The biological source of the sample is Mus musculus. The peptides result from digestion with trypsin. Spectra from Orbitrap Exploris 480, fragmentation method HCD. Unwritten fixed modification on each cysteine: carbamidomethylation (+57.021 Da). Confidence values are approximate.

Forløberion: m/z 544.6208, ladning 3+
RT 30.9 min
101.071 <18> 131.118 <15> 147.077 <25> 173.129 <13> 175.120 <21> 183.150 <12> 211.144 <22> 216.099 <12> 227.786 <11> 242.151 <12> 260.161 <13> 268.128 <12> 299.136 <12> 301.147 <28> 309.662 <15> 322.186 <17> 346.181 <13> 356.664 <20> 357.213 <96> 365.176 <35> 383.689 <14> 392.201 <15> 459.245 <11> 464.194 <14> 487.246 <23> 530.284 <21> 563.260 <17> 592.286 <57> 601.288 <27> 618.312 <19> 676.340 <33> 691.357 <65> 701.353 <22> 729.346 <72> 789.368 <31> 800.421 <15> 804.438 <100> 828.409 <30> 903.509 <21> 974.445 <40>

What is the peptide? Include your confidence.
GRICNQVLVCERK
Estimated probability: 0.99

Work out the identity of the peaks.
immonium Q (101.071) | b5++ (301.147) | y5++ (346.181) | b6-NH3++ (356.664) | b6++ (365.176) | b4 (487.246) | y4 (592.286) | b5 (601.288) | y5 (691.357) | y11-NH3++ (701.353) | b6 (729.346) | a7 (800.421) | y6 (804.438) | b7 (828.409) | y7 (903.509)
Further peaks fit a co-eluting peptide: IQSQTVGQGSDAHFR (3+, m/z 544.27): y1 (175.120) | b2 (242.151) | y2 (322.186) | y3 (459.245) | y4 (530.284) | y7 (789.368) | y9 (974.445)